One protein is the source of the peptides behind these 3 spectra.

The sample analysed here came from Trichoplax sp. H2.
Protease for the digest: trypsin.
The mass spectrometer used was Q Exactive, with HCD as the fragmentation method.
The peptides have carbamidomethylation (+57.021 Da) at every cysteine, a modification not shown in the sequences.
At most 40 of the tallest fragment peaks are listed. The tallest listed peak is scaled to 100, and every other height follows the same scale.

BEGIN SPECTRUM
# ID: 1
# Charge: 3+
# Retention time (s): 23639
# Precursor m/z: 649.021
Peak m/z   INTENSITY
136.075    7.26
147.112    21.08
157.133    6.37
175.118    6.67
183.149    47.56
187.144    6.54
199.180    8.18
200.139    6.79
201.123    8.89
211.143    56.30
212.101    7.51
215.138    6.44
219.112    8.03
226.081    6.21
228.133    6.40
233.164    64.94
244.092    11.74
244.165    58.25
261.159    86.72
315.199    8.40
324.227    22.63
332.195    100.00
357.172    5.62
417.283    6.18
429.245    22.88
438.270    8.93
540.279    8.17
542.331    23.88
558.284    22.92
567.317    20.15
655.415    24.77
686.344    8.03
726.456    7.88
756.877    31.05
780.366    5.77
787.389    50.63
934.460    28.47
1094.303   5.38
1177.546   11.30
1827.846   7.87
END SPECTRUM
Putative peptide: IFALPLINEFTQENAPK
Assignment confidence: high, 99%
Ion assignments:
- y1 +K, 147.112
- y2 +P, 244.165
- y3 +A, 315.199
- y4 +N, 429.245
- y5 +E, 558.284
- y6 +Q, 686.344
- y7 +T, 787.389
- y8 +F, 934.460
- y10 +NE, 1177.546
- b2 +IF, 261.159
- b3 +A, 332.195
- b5 +LP, 542.331
- b6 +L, 655.415
- y5-H2O, 540.279
- a2, 233.164
- int LP-CO, 183.149
- int IN-CO, 200.139
- int LP, 211.143
- int FA, 219.112
- int NE-H2O, 226.081
- int IN, 228.133
- int NE, 244.092
- int LPL, 324.227
- int PLIN, 438.270

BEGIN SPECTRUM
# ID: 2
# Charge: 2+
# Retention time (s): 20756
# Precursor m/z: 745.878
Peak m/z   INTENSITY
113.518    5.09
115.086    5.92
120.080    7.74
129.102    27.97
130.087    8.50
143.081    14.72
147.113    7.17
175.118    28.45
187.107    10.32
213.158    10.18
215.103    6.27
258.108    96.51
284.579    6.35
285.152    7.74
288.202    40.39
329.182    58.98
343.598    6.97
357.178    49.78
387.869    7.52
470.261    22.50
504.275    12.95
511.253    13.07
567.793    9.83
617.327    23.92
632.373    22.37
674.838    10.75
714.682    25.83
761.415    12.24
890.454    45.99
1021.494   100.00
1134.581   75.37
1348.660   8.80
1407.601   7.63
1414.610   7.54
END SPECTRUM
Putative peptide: AADVLMEEKSEIR
Assignment confidence: high, 99%
Ion assignments:
- y1 +R, 175.118
- y2 +I, 288.202
- y4 +SE, 504.275
- y5 +K, 632.373
- y6 +E, 761.415
- y7 +E, 890.454
- y8 +M, 1021.494
- y8++, 511.253
- y9 +L, 1134.581
- y9++, 567.793
- y10++ +V, 617.327
- y11 +D, 1348.660
- y11++, 674.838
- b2 +AA, 143.081
- b3 +D, 258.108
- b4 +V, 357.178
- b5 +L, 470.261
- a2, 115.086
- a4, 329.182
- int DV-CO, 187.107
- int VL, 213.158
- int DV, 215.103

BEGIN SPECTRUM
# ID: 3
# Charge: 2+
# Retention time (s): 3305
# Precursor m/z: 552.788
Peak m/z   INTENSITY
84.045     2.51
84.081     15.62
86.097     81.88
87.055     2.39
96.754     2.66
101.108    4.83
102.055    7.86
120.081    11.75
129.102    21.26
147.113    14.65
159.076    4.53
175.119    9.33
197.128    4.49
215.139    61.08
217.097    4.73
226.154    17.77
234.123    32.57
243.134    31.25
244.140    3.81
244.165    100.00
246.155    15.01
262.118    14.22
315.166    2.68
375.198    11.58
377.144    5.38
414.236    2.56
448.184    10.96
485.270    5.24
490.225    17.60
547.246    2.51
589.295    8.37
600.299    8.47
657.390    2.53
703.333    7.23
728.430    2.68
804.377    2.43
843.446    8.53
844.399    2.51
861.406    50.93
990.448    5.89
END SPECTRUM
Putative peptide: NFDAVAKDPK
Assignment confidence: high, 99%
Ion assignments:
- y1 +K, 147.113
- y2 +P, 244.165
- y6, 657.390
- y7 +A, 728.430
- y8 +D, 843.446
- b2 +NF, 262.118
- b3 +D, 377.144
- b4 +A, 448.184
- b5 +V, 547.246
- b8 +AKD, 861.406
- y1-H2O, 129.102
- y2-H2O, 226.154
- a1, 87.055
- a2, 234.123
- int AKD, 315.166
- int VAKD, 414.236
- imm. K-NH3, 84.081
- imm. K, 101.108
- imm. F, 120.081
Probably mixed in: LEGTNVDEAR/2 at m/z 552.27, with y1 175.119, b2 243.134, y2 246.155, y3 375.198, y4 490.225, y5 589.295, y6 703.333, y7 804.377, y9 990.448

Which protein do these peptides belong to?
Protein disulfide-isomerase (TRIADDRAFT_52862, B3RMN2, Trichoplax adhaerens).

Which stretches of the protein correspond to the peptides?
AADVLMEEKSEIR (50-62), IFALPLINEFTQENAPK (211-227), NFDAVAKDPK (358-367).

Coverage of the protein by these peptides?
The covered part amounts to 40 of 491 residues (8%).